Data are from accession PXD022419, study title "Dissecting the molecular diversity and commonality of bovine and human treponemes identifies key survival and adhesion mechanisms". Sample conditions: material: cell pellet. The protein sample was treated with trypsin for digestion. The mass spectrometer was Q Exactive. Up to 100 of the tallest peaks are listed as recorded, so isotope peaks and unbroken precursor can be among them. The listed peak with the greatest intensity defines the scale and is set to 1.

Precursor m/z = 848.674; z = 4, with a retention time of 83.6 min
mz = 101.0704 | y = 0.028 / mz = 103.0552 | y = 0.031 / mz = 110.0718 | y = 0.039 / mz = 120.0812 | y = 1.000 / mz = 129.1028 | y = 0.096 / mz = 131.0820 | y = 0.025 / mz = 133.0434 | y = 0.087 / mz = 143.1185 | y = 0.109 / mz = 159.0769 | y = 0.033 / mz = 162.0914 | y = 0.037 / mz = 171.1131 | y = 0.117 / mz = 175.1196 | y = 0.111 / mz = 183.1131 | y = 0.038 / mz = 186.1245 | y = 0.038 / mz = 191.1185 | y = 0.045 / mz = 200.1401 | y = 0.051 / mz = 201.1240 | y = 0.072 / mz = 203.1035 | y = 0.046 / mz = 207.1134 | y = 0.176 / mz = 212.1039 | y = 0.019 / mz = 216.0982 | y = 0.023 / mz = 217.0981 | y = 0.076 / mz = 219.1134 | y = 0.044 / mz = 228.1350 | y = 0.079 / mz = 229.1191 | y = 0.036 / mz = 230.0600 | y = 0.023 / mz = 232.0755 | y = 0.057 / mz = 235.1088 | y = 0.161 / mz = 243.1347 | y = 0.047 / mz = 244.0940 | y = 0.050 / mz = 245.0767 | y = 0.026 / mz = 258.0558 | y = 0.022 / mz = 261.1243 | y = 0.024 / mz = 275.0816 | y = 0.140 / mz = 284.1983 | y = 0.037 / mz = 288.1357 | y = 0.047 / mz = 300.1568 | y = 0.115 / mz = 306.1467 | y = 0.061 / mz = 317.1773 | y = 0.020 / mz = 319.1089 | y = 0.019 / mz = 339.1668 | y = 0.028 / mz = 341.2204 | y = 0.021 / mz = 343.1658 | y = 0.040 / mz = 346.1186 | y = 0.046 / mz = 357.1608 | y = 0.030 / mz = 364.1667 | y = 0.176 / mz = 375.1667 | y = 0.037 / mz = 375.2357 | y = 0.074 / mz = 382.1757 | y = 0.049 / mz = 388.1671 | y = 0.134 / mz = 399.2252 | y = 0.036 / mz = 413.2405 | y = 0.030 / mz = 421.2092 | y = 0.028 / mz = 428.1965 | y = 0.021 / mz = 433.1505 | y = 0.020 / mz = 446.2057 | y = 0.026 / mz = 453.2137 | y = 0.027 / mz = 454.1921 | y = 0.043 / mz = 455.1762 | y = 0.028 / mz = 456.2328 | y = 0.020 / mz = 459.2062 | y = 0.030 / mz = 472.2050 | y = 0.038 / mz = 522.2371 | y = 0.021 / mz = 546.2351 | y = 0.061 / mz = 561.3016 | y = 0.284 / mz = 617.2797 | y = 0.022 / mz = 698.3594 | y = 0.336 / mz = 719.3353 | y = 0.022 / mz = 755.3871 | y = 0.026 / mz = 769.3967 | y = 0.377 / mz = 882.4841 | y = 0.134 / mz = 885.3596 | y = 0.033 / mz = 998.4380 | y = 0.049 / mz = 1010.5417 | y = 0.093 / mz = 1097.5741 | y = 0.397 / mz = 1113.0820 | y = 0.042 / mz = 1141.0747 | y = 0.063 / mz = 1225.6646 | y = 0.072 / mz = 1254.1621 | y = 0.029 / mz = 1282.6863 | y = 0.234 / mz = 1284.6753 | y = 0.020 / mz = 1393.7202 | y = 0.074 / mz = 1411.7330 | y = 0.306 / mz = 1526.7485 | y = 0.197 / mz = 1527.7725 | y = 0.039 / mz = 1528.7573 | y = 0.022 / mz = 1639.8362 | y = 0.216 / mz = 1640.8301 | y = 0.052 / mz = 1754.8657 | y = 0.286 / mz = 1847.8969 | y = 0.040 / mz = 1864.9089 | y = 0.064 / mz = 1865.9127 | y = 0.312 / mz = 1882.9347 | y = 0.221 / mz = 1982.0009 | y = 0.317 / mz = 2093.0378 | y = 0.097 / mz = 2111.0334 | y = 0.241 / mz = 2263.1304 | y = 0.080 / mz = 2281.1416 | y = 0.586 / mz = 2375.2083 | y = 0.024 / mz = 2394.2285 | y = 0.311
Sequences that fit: {"FSFASAC(+57.02)NLLGLEVQDLDEGKSQIAHGETVR": "99%"}
Formula: C146H231N41O50S
Monoisotopic mass: 3390.6514 Da
Cleavages seen: 23 of 30
Source protein: Carbamoyltransferase YgeW (HMPREF9195_00459, A0AA87TH88)
Peaks accounted for:
175.1196,y1
375.2357,y3
561.3016,y5
698.3594,y6
769.3967,y7
882.4841,y8
1010.5417,y9
1097.5741,y10
1225.6646,y11
1282.6863,y12
1411.7330,y13
1526.7485,y14
1639.8362,y15
1754.8657,y16
1882.9347,y17
1982.0009,y18
2111.0334,y19
2281.1416,y21
1141.0747,y21^2
2394.2285,y22
1254.1621,y23^2
235.1088,b2
382.1757,b3
453.2137,b4
885.3596,b8
998.4380,b9
1865.9127,b17
1393.7202,y13-18
1864.9089,y17-18
2093.0378,y19-18
2263.1304,y21-18
217.0981,b2-18
364.1667,b3-18
522.2371,b5-18
1847.8969,b17-18
207.1134,a2
131.0820,AS-28 internal
143.1185,LG-28 internal
159.0769,AS internal
171.1131,LG internal
183.1131,TV-18 internal
186.1245,GK internal
191.1185,FA-28 internal
200.1401,NL-28 internal
201.1240,TV internal
216.0982,SQ internal
219.1134,FA internal
228.1350,NL internal
229.1191,EV internal
232.0755,AC(+57.02) internal
243.1347,LE internal
244.0940,QD internal
245.0767,DE internal
275.0816,C(+57.02)N internal
284.1983,LLG internal
288.1357,SFA-18 internal
300.1568,GLE internal
306.1467,SFA internal
319.1089,SAC(+57.02) internal
341.2204,NLL internal
346.1186,AC(+57.02)N internal
388.1671,C(+57.02)NL internal
399.2252,GLEV internal
413.2405,LGLE internal
433.1505,SAC(+57.02)N internal
459.2062,AC(+57.02)NL internal
472.2050,EVQD internal
101.0704,immonium Q
110.0718,immonium H
120.0812,immonium F
133.0434,immonium C(cam)
1640.8301,y15 13C